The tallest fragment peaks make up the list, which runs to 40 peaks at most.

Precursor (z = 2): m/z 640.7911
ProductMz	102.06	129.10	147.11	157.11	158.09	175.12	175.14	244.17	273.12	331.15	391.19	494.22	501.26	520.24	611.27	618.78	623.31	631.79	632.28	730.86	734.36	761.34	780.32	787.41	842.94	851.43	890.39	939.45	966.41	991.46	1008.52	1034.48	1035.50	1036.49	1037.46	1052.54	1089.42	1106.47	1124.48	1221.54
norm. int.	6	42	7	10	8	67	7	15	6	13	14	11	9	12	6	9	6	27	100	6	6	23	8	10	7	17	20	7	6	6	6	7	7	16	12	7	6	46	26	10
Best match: RSAWMEETDR, 99%
PTMs: none
Elemental formula: C52H81N17O19S
Calculated monoisotopic mass: 1279.5615 Da
Mass error: +4.8 ppm
Source protein: Protein-arginine kinase (mcsB, A0A8S0WEE4)
Residues: 32-41
Organism: Acididesulfobacillus acetoxydans
Assigned peaks: [(632.28, "parent-NH3²⁺"), (175.12, "y1"), (1106.47, "b9"), (631.79, "parent-H2O²⁺"), (1124.48, "y9"), (761.34, "b6"), (890.39, "b7"), (391.19, "y3"), (1037.46, "y8"), (520.24, "y4"), (157.11, "y1-H2O"), (501.26, "b4"), (158.09, "y1-NH3"), (780.32, "y6"), (1089.42, "b9-NH3"), (102.06, "immonium E"), (966.41, "y7"), (273.12, "y2-NH3")]

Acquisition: The sample derives from Acididesulfobacillus acetoxydans. Conditions of this sample: strain: DSM 29876; material: cells; medium: anoxic basal medium with glycerol and yeast extract; time: mid-exponential phase; treatment: nitrate as electron acceptor (20 mM nitrate). Proteins were cut into peptides with trypsin. MS2 spectra: HCD, acquired on Orbitrap Exploris 480.